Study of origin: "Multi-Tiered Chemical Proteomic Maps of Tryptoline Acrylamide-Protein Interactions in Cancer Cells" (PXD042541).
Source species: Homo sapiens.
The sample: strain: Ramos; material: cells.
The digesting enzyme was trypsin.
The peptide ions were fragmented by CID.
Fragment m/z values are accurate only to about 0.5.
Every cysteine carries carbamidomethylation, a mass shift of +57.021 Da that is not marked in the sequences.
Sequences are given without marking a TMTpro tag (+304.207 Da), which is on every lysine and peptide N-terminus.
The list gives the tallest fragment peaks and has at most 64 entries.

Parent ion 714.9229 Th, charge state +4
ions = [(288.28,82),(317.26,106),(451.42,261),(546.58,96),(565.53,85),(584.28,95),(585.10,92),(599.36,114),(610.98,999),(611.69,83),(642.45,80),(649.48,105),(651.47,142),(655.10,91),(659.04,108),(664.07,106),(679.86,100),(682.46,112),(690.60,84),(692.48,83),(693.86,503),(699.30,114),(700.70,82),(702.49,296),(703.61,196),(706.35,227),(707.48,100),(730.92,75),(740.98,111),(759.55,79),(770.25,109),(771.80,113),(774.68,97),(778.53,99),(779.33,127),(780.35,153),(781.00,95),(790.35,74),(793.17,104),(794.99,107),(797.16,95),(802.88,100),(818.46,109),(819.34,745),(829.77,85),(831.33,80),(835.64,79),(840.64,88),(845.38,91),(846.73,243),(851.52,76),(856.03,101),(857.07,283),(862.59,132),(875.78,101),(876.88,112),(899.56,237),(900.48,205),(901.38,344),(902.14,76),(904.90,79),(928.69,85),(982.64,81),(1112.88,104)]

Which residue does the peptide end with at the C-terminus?
Lysine, written K.

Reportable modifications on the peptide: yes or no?
None to report.

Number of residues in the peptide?
17 residues in total.

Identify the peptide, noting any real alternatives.
RGDFLIVDPIEEGEKVK 99%

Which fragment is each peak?
b8^2+ at 610.98, y9^2+ at 819.34, y1 at 451.42, b4 or b11^2+ at 780.35, y10^2+ at 876.88, b3^2+ at 317.26, y14^2+ at 1112.88, y9^3+ at 546.58, y3 or y12^2+ at 982.64

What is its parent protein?
Probable RNA-binding protein EIF1AD (EIF1AD, Q8N9N8), residues 65 to 81.